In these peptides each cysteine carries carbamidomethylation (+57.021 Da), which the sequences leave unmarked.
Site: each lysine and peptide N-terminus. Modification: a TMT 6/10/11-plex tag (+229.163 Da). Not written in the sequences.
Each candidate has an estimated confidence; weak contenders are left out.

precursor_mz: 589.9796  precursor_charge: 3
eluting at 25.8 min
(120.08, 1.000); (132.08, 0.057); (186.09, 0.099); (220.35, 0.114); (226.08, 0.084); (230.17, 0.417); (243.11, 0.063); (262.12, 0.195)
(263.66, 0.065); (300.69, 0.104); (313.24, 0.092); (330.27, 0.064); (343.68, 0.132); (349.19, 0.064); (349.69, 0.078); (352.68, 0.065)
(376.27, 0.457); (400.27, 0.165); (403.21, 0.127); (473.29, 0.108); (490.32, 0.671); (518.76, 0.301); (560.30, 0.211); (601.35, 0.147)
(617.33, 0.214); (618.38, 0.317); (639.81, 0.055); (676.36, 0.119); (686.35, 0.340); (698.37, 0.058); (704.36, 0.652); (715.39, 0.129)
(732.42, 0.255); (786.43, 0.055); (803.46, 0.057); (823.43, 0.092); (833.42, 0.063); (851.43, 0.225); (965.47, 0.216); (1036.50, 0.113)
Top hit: GLCGSFNANQNK (confidence 99%)
Formula: C69[13C]8H124N20[15N]2O23S | Cleavages seen: 10 of 11 | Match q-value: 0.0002
Peak annotations: immonium F (120.08) | internal-NA (186.09) | intact tag (230.17) | internal-NQ (243.11) | internal-FN (262.12) | y1 (376.27) | b2 (400.27) | y2-NH3 (473.29) | y2 (490.32) | b3 (560.30) | y3-NH3 (601.35) | b4 (617.33) | y3 (618.38) | a5 (676.36) | b5-H2O (686.35) | b5 (704.36) | y4-NH3 (715.39) | y4 (732.42) | y5-NH3 (786.43) | y5 (803.46) | a6 (823.43) | b6-H2O (833.42) | b6 (851.43) | b7 (965.47) | b8 (1036.50)

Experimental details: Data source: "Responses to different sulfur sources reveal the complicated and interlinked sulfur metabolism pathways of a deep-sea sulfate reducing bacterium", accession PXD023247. The sample comes from Oceanidesulfovibrio marinus. Sample details: run type: fraction series; strain: CS1; material: cells. Cleaved with trypsin. Instrument: Q Exactive Plus, HCD.